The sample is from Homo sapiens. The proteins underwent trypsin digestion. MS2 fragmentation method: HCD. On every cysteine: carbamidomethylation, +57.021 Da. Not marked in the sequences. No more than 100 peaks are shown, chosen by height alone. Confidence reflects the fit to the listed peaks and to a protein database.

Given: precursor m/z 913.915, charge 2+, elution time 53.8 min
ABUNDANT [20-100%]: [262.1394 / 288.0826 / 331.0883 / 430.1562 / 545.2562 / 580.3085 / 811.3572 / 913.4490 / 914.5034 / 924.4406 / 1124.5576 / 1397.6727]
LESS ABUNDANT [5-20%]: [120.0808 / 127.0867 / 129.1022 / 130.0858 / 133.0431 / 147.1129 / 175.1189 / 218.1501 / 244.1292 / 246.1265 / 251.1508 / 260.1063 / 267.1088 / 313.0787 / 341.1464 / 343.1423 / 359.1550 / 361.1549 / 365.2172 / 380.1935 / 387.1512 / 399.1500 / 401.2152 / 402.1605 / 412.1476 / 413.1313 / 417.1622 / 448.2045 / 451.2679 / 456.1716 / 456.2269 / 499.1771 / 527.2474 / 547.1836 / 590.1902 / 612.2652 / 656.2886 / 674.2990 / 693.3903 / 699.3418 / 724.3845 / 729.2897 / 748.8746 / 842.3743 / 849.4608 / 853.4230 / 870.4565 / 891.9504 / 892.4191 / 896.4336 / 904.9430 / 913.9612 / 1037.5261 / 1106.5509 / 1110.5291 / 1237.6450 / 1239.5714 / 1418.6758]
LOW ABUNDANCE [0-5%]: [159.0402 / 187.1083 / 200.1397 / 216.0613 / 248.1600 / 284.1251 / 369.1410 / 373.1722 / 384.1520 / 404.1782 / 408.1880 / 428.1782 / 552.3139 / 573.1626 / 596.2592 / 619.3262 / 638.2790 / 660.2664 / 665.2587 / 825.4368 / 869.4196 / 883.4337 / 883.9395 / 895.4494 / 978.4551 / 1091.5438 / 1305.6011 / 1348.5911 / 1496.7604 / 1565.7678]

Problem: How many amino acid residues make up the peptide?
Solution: A total of 16 residues.

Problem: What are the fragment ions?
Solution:
ion	m/z
y1-H2O	129.10
y1-NH3	130.09
Imm-C(cam)	133.04
y1	147.11
b1	159.04
b2	216.06
y2-H2O	244.13
LH internal	251.15
VC internal	260.11
y2	262.14
HE internal	267.11
EPG internal	284.13
b3-H2O	313.08
b3	331.09
CIS-H2O internal	343.14
CIS internal	361.15
y3-H2O	373.17
LHE internal	380.19
PGED internal	399.15
a4	402.16
b4-H2O	412.15
b4-NH3	413.13
b4	430.16
y4	448.20
SILH internal	451.27
y5-H2O	527.25
y5	545.26
b5-NH3	573.16
b5	590.19
y11 2+	619.33
y6-H2O	656.29
y6	674.30
y12 2+	699.34
y13 2+	748.87
y7	811.36
y8	924.44
y9	1037.53
y10-H2O	1106.55
y10	1124.56
y11	1237.65
y12	1397.67

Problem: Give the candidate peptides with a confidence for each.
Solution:
1. [Carbamyl]-N[Deamidated]GDVCISILHEPGEDK	99%

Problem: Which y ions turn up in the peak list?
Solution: y1, y2, y4, y5, y6, y7, y8, y9, y10, y11, y12 and y13.

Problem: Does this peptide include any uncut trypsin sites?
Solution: No site was missed.

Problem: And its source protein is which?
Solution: Ubiquitin-conjugating enzyme E2 G1 (UBE2G1, P62253), residues 86 to 101.